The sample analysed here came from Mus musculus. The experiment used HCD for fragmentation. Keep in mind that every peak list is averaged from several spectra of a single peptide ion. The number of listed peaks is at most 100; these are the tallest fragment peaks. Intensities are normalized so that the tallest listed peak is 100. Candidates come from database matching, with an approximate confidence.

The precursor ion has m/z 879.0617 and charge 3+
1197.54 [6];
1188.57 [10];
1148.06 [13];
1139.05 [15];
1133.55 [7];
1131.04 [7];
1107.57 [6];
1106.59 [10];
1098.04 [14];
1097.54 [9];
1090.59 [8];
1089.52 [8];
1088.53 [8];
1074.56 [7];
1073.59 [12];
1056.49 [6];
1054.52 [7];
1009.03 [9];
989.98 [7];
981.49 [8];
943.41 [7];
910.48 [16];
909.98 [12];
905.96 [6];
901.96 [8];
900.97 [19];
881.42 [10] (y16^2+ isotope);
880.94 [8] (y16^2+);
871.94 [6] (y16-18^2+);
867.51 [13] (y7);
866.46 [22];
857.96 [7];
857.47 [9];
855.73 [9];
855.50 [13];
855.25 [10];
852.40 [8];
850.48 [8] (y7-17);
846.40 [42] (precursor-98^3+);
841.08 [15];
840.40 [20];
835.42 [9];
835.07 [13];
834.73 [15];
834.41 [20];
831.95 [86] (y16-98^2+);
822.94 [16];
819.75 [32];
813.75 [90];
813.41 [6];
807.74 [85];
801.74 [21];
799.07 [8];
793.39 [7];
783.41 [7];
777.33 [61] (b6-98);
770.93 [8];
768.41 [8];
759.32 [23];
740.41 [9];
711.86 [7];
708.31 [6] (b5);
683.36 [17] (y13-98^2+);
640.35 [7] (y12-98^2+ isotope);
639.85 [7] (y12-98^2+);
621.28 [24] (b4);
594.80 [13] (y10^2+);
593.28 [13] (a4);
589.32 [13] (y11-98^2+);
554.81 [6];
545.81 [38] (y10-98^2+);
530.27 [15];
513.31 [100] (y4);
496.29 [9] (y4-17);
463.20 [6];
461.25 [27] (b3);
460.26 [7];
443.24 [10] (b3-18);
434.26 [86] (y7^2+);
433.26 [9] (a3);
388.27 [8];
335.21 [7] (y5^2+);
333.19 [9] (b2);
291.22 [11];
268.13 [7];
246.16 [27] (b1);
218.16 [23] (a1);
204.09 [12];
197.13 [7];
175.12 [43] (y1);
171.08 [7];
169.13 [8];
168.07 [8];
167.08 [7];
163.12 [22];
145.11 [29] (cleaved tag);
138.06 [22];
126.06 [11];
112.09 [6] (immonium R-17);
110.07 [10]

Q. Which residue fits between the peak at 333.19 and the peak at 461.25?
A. Difference 128.06, in line with glutamine (Q) (residue mass 128.06).

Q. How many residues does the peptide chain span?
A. 22 amino acid residues.

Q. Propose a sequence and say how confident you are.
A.
1. [iTRAQ4plex]-TSQC[Carbamidomethyl]SS[Phospho]PSLSTSPGS[Phospho]PTRPQIR (95%)

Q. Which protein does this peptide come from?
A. Zinc finger E-box-binding homeobox 1 (Zeb1, Q64318), residues 288 to 309.

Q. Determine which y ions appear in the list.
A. y1, y4, y5, y7, y10 and y16.